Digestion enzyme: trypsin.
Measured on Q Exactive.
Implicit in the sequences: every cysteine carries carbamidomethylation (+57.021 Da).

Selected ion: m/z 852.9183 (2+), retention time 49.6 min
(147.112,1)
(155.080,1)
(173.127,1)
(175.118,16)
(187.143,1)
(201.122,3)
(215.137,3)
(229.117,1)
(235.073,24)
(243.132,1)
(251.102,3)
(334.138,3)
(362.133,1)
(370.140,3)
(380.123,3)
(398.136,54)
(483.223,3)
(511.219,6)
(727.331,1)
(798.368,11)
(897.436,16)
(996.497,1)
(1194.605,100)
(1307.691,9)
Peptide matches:
#1 M(+15.99)SYLPTVVASAGYSSR 0.99
PTMs: oxidation on M1
Formula: C74H117N19O25S
Calculated monoisotopic mass: 1703.8189 Da
Share of listed intensity explained: 96%
Bonds covered: 8 of 15
Stretches of unproven order: M1-S2, P5-T6, S10-S15
Annotation: y(1)+ at 175.118, y(7)+ at 727.331, y(8)+ at 798.368, y(9)+ at 897.436, y(10)+ at 996.497, y(12)+ at 1194.605, y(13)+ at 1307.691, b(2)+ at 235.073, b(3)+ at 398.136, b(4)+ at 511.219, b(3)-CH4SO+ at 334.138, b(3)-H2O+ at 380.123, a(3)+ at 370.140, a(4)+ at 483.223, TV-CO internal at 173.127, TV internal at 201.122, SY internal at 251.102